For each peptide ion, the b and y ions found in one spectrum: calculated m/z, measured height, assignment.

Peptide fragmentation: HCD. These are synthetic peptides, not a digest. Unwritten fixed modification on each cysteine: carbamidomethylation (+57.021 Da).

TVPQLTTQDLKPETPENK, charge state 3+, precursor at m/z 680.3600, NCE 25
• 201.123[214] "b2"
• 261.156[71] "y2"
• 407.701[36] "y7++"
• 487.251[36] "y4"
• 528.290[107] "y9++"
• 750.881[107] "y13++"
• 807.423[250] "y14++"
• 814.394[214] "y7"
• 871.452[71] "y15++"
• 919.978[999] "y16++"

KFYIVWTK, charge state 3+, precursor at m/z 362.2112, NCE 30
• 147.113[733] "y1"
• 248.160[866] "y2"
• 267.158[33] "y4++"
• 276.171[222] "b2"
• 434.240[999] "y3"
• 439.234[544] "b3"
• 533.308[300] "y4"
• 552.318[711] "b4"
• 646.392[33] "y5"

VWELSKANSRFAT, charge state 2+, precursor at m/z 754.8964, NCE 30
• 120.066[30] "y1"
• 286.155[999] "b2"
• 415.198[849] "b3"
• 447.743[60] "y8++"
• 491.259[130] "y9++"
• 494.272[40] "y4"
• 508.264[30] "b9++"
• 528.282[100] "b4"
• 547.801[260] "y10++"
• 581.304[110] "y5"
• 586.315[110] "b10++"
• 612.323[470] "y11++"
• 615.314[60] "b5"
• 659.849[60] "b11++"
• 695.347[460] "y6"
• 705.362[549] "y12++"
• 743.409[30] "b6"
• 766.384[759] "y7"
• 814.446[70] "b7"
• 894.479[440] "y8"
• 981.511[879] "y9"
• 1094.595[460] "y10"
• 1223.638[549] "y11"

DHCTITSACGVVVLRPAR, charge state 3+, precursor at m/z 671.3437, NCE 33
• 175.119[100] "y1"
• 253.093[829] "b2"
• 343.209[80] "y3"
• 413.124[200] "b3"
• 483.814[30] "y9++"
• 514.171[80] "b4"
• 563.829[40] "y10++"
• 599.348[60] "y11++"
• 627.255[10] "b5"
• 642.864[190] "y12++"
• 693.388[519] "y13++"
• 749.930[360] "y14++"
• 800.454[659] "y15++"
• 810.531[30] "y7"
• 880.469[999] "y16++"

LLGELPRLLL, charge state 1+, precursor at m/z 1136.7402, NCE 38
• 227.175[320] "b2"
• 245.186[40] "y2"
• 284.197[230] "b3"
• 413.239[410] "b4"
• 526.324[70] "b5"
• 611.424[420] "y5"
• 724.508[370] "y6"
• 779.477[310] "b7"
• 892.561[90] "b8"
• 910.572[120] "y8"
• 1005.646[80] "b9"
• 1023.656[999] "y9"

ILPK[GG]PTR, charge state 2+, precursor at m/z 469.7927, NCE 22
• 227.175[130] "b2"
• 356.709[999] "y5++"
• 373.219[20] "y3"
• 413.251[40] "y6++"
• 712.410[370] "y5"

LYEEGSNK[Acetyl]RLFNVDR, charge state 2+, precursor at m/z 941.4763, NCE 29
• 175.119[999] "y1"
• 277.155[110] "b2"
• 290.146[40] "y2"
• 389.214[30] "y3"
• 406.197[40] "b3"
• 503.257[100] "y4"
• 545.312[30] "y8++"
• 650.326[120] "y5"
• 674.360[589] "y11++"
• 738.881[440] "y12++"
• 763.410[120] "y6"
• 803.403[80] "y13++"
• 1119.543[70] "b9"
• 1232.627[30] "b10"
• 1379.695[30] "b11"
• 1592.807[30] "b13"
• 1707.834[500] "b14"

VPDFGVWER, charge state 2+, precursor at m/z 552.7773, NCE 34
• 175.119[160] "y1"
• 197.128[70] "b2"
• 304.162[60] "y2"
• 312.155[70] "b3"
• 459.224[10] "b4"
• 490.241[280] "y3"
• 503.243[869] "y8++"
• 516.245[60] "b5"
• 589.309[110] "y4"
• 646.331[569] "y5"
• 793.399[909] "y6"
• 908.426[999] "y7"
• 1005.479[350] "y8"